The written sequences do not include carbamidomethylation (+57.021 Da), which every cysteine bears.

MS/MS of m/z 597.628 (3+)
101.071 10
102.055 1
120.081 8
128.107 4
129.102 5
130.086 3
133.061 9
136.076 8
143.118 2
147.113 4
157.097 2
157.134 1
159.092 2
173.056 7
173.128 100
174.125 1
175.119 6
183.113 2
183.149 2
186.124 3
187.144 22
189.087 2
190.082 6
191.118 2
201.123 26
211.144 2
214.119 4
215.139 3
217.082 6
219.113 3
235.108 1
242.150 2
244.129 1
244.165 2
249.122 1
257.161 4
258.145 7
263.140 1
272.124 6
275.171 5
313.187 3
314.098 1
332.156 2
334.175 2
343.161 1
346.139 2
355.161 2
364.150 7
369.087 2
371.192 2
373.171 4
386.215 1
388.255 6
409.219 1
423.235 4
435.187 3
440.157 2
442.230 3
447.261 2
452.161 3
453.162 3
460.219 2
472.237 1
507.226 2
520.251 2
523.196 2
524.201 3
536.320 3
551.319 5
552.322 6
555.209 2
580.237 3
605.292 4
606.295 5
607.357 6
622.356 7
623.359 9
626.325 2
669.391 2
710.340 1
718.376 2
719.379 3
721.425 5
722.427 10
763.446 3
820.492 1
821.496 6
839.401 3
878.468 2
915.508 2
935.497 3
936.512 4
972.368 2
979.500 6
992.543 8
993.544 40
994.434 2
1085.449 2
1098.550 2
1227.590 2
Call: LPSEHEYGN[+0.9840]GVAIFTR
Conf.: 0.90
Molecular formula: C80H119N21O26
Explained intensity: 12%
Backbone bonds with an ion: 12 of 15
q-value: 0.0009
Protein's organism: Mycobacterium tuberculosis
Neutral mass: 1789.862 Da
Stretches of unproven order: S3-H5, F14-T15
Labelled peaks:
102.055 imm E
120.081 imm F
136.076 imm Y
175.119 y1
183.149 a2
211.144 b2
423.235 y3
536.320 y4
605.292 y11-H2O(2+)
607.357 y5
763.446 y7
839.401 y15(2+)
878.468 y8
935.497 y9
1085.449 b10
1098.550 y10
1227.590 y11

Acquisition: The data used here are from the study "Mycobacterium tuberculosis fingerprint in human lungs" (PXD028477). The study covers Homo sapiens and Mycobacterium tuberculosis H37Rv. The sample: material: exhaled breath condensate; extract: total protein, trypsin digest. Enzymatic digestion was performed using trypsin. The peptides were measured on Q Exactive HF-X.